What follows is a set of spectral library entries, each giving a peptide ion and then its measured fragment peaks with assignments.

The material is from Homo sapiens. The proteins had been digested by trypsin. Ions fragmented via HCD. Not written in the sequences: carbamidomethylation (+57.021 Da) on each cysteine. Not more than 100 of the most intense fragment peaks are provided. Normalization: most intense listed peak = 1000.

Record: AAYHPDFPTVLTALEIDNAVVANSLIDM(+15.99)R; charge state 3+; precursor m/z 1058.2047
(101.071,106)
(110.072,503) <Imm-H>
(120.081,382) <Imm-F>
(129.102,304)
(130.065,179)
(136.076,377) <Imm-Y>
(155.081,106)
(157.134,167) <AL-CO internal>
(158.092,149) <y_1-NH3>
(159.091,532)
(169.097,141)
(169.134,110)
(175.119,630) <y_1>
(183.113,110) <TV-H2O internal>
(183.149,143)
(185.128,181) <AL internal>
(197.129,362) <LT-H2O internal>
(201.123,183) <TV internal>
(211.144,126)
(212.103,147)
(213.087,123) <PD internal>
(215.139,240) <LT internal>
(217.081,142)
(229.117,156) <ID internal>
(230.077,187) <DN internal>
(243.133,356) <LE internal>
(258.156,1000) <y_2-CH4SO>
(268.165,192) <LTA-H2O internal>
(280.164,112) <PTV-H2O internal>
(286.176,169) <LTA internal>
(296.196,220)
(298.175,106) <PTV internal>
(301.110,180)
(314.170,125) <ALE internal>
(322.154,793) <y_2>
(343.161,115) <IDN internal>
(373.183,333) <y_3-CH4SO>
(392.181,185)
(394.207,148)
(412.218,106)
(414.200,141) <IDNA internal>
(415.211,434) <a_4>
(437.181,396) <y_3>
(443.203,472) <b_4>
(454.188,185)
(491.724,136) <b_9-H2O 2+>
(507.267,285)
(525.229,106)
(541.257,428) <b_10-H2O 2+>
(543.244,112)
(550.264,450) <y_4>
(606.807,156) <b_11 2+>
(607.301,132)
(613.306,113)
(639.315,208)
(648.322,947) <b_12-H2O 2+>
(655.278,164) <b_6>
(656.315,107)
(657.326,282) <b_12 2+>
(683.841,581) <b_13-H2O 2+>
(685.333,119)
(686.380,189) <y_6-CH4SO>
(750.381,174) <y_6>
(774.355,130) <a_7>
(800.430,347) <y_7-CH4SO>
(801.418,149)
(802.345,465) <b_7>
(864.426,350) <y_7>
(865.418,207)
(871.462,766) <y_8-CH4SO>
(935.460,523) <y_8>
(952.429,165)
(970.532,895) <y_9-CH4SO>
(972.520,144)
(982.436,385) <b_9-H2O>
(1000.452,323) <b_9>
(1006.589,111)
(1009.510,108)
(1010.477,113)
(1016.447,110)
(1020.512,156) <b_19 2+>
(1034.530,621) <y_9>
(1067.460,135)
(1069.602,519) <y_10-CH4SO>
(1081.506,167) <b_10-H2O>
(1099.515,529) <b_10>
(1131.460,156)
(1133.601,327) <y_10>
(1134.586,142)
(1140.629,129) <y_11-CH4SO>
(1212.601,282) <b_11>
(1254.652,111)
(1295.630,125) <b_12-H2O>
(1296.612,114)
(1314.648,111)
(1366.660,116) <b_13-H2O>
(1369.700,167) <y_13-CH4SO>
(1370.684,152)
(1384.675,122) <b_13>
(1497.754,108) <b_14>
Confidence: very high, 99%

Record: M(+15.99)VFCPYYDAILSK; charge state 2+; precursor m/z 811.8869
(120.082,203) <Imm-F>
(127.087,53)
(129.103,102) <y_1-H2O>
(130.087,52) <y_1-NH3>
(133.449,30)
(136.076,96) <Imm-Y>
(147.113,91) <y_1>
(155.118,203)
(165.103,205)
(183.114,48) <b_2-CH4SO>
(202.088,39)
(209.446,38)
(219.117,1000) <a_2>
(233.130,56) <PY-CO internal>
(234.146,198) <y_2>
(247.112,581) <b_2>
(261.125,68) <PY internal>
(300.588,48)
(302.149,72)
(308.108,74) <FC internal>
(330.182,219) <b_3-CH4SO>
(334.158,49)
(347.232,93) <y_3>
(394.180,631) <b_3>
(411.210,56)
(418.851,48)
(442.239,60)
(454.979,66)
(531.352,96) <y_5>
(539.217,226) <PYYD internal>
(610.252,243) <PYYDA internal>
(678.920,66)
(723.336,102) <PYYDAI internal>
(809.447,67) <y_7>
(950.008,73)
(1069.562,696) <y_9>
(1229.593,269) <y_10>
(1376.679,81)
(1378.677,73)
(1623.847,77)
Confidence: very high, 99%

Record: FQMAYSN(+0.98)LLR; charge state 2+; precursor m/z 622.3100
(110.072,39)
(114.129,108)
(120.081,1000) <Imm-F>
(129.103,102)
(130.066,18)
(130.087,29)
(133.087,89)
(136.076,134) <Imm-Y>
(146.958,16)
(147.113,31)
(159.092,20)
(159.374,17)
(165.103,349)
(175.089,19)
(175.120,147) <y_1>
(177.113,29)
(189.155,18)
(207.114,27)
(231.099,26)
(242.080,32)
(244.895,18)
(255.020,23)
(259.109,125) <b_2-NH3>
(265.835,21)
(276.135,493) <b_2>
(280.297,19)
(284.506,20)
(305.133,25)
(323.147,55)
(348.156,24)
(401.289,89) <y_3>
(407.176,34) <b_3>
(496.994,38)
(507.893,27)
(509.227,48)
(548.808,29)
(603.349,156) <y_5>
(687.695,30)
(766.415,170) <y_6>
(837.451,213) <y_7>
(885.508,44)
(967.512,39)
(968.490,604) <y_8>
(1080.525,37)
Confidence: very high, 99%

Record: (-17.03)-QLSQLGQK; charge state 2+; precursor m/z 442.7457
(110.072,196)
(117.066,68)
(120.081,53)
(127.087,29)
(129.066,100)
(129.103,368) <y_1-H2O>
(130.087,219) <y_1-NH3>
(136.076,30)
(141.066,79)
(143.118,33) <LG-CO internal>
(145.061,75)
(145.097,84)
(147.113,487) <y_1>
(157.097,15)
(158.093,32) <GQ-CO internal>
(167.056,15)
(169.061,63)
(170.092,24)
(171.113,36) <LG internal>
(173.093,49)
(173.129,37) <LS-CO internal>
(175.119,98)
(181.061,90)
(183.113,66) <LS-H2O internal>
(186.088,150) <GQ internal>
(197.129,1000) <a_2>
(198.088,306) <SQ-H2O internal>
(199.072,32)
(200.104,14)
(200.140,34)
(201.087,29)
(201.124,46) <LS internal>
(203.103,27)
(211.108,45)
(213.160,34)
(214.156,32) <QL-CO internal>
(215.139,50)
(216.098,582) <SQ internal>
(225.124,339) <b_2>
(226.083,14)
(228.135,97)
(231.098,32)
(239.095,71)
(239.149,26)
(240.134,69)
(242.150,33) <QL internal>
(243.135,33)
(244.093,34)
(255.145,34)
(257.162,100) <y_2-H2O>
(258.145,172) <y_2-NH3>
(272.172,30)
(275.172,102) <y_2>
(276.066,49)
(284.161,108) <a_3>
(288.203,126)
(294.145,95) <b_3-H2O>
(297.157,104)
(299.172,85) <QLG internal>
(311.172,210) <LSQ-H2O internal>
(312.155,254) <b_3>
(315.167,199) <y_3-NH3>
(329.183,193) <LSQ internal>
(332.193,936) <y_3>
(340.151,15)
(357.177,28)
(375.134,26)
(384.207,15)
(394.209,40)
(417.247,103)
(422.203,198) <b_4-H2O>
(425.240,38)
(428.250,87) <y_4-NH3>
(440.216,137) <b_4>
(445.278,778) <y_4>
(453.978,25)
(472.290,117)
(489.244,15)
(490.266,42)
(530.333,127)
(539.276,50)
(546.282,29)
(553.298,67) <b_5>
(555.328,58)
(556.311,308) <y_5-NH3>
(573.337,112) <y_5>
(585.373,16)
(602.326,45)
(607.317,45)
(617.320,30)
(625.333,27)
(626.319,31)
(641.361,39)
(642.356,30) <y_6-H2O>
(643.343,137) <y_6-NH3>
(659.373,234)
(660.368,293) <y_6>
(667.424,96)
(756.388,103)
(773.416,380)
Confidence: very high, 99%

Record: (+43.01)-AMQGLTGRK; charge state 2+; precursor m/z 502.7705
(110.072,46)
(115.051,72) <b_1>
(120.081,119)
(127.087,129)
(129.103,104) <y_1-H2O>
(130.087,51) <y_1-NH3>
(133.043,25)
(136.076,114)
(141.102,54)
(143.118,26) <GL-CO internal>
(147.113,83) <y_1>
(149.075,65)
(155.082,15)
(157.134,48)
(158.093,23) <QG-CO internal>
(166.062,22)
(167.055,24)
(169.097,106)
(169.134,20)
(171.113,15) <GL internal>
(175.090,172)
(175.119,90)
(183.149,22)
(185.129,24)
(186.088,38) <QG internal>
(191.118,95)
(200.082,17)
(201.070,29)
(201.124,22)
(203.085,106)
(204.135,21)
(218.096,31) <a_2>
(219.113,29)
(220.112,24)
(229.064,35)
(232.112,157) <MQ-CO internal>
(232.140,27)
(243.080,25)
(244.166,20)
(246.091,155) <b_2>
(251.151,20)
(258.146,22)
(260.107,195) <MQ internal>
(260.197,18)
(263.118,69)
(267.116,25)
(268.167,16)
(276.158,16)
(299.062,92)
(299.172,17) <QGL internal>
(317.129,43) <MQG internal>
(331.144,48)
(333.189,49)
(340.188,39)
(343.208,15) <y_3-NH3>
(344.978,15)
(345.122,17)
(357.123,17) <b_3-NH3>
(360.236,135) <y_3>
(371.717,20) <y_7-NH3 2+>
(372.225,36)
(374.148,38) <b_3>
(388.166,27)
(414.145,27) <b_4-NH3>
(415.038,23)
(431.171,128) <b_4>
(443.274,18) <y_4-H2O>
(444.259,24) <y_4-NH3>
(446.271,25)
(461.284,292) <y_4>
(470.310,54)
(474.270,15)
(481.266,19)
(485.279,44)
(517.315,28)
(557.342,16) <y_5-NH3>
(574.369,164) <y_5>
(589.249,18)
(613.372,23)
(614.349,57)
(631.390,1000) <y_6>
(646.353,49)
(653.251,26)
(671.387,24)
(692.328,21)
(693.323,23)
(725.398,24)
(735.370,22)
(737.337,68)
(741.439,44) <y_7-H2O>
(742.423,186) <y_7-NH3>
(745.422,134)
(759.448,504) <y_7>
(786.411,100)
(806.412,21)
(821.377,19)
(822.399,16)
(834.443,18)
(876.445,24)
(890.490,97) <y_8>
Confidence: very high, 99%